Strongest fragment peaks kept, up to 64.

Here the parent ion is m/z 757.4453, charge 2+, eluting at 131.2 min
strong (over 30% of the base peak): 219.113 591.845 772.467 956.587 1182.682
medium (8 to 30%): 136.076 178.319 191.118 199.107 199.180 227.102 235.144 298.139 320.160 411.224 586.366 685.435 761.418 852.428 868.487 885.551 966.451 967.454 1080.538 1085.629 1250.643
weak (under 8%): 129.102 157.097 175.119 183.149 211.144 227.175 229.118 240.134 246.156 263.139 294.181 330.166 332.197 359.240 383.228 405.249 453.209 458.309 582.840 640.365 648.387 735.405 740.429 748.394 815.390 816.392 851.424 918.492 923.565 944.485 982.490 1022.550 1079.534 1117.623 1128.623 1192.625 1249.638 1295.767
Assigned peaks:
  175.12 y1
  246.16 y2
  359.24 y3
  458.31 y4
  586.37 y5
  685.44 y6
  772.47 y7
  885.55 y8
  956.59 y9
  1085.63 y10
  1182.68 y11
  591.85 y11²⁺
  1295.77 y12
  648.39 y12²⁺
  219.11 b2
  332.20 b3
  582.84 y11-H2O²⁺
  191.12 a2
  183.15 int(LP-CO)
  199.11 int(PE-CO)
  211.14 int(LP)
  227.10 int(PE)
  298.14 int(PEA)
  411.22 int(LPEA)
Top hit: AFLPEALSVQVLAR
ID confidence: strong
Formula: C70H116N18O19; Calculated monoisotopic mass: 1512.8664 Da; Explained intensity: 63%
Probably co-isolated: YVGLIDGLIDYDR (2+), giving b2 263.14, b3 320.16, y3 453.21, y7 851.42, y8 966.45, y9 1079.53, y10 1192.63, y11 1249.64

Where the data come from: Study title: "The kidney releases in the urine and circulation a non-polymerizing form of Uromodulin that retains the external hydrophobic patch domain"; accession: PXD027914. Experimental condition: organism: Homo sapiens; method: Orbitrap Fusion Lumos, trypsin digest, EThcD. The proteins had been digested by trypsin. MS2 fragmentation method: HCD.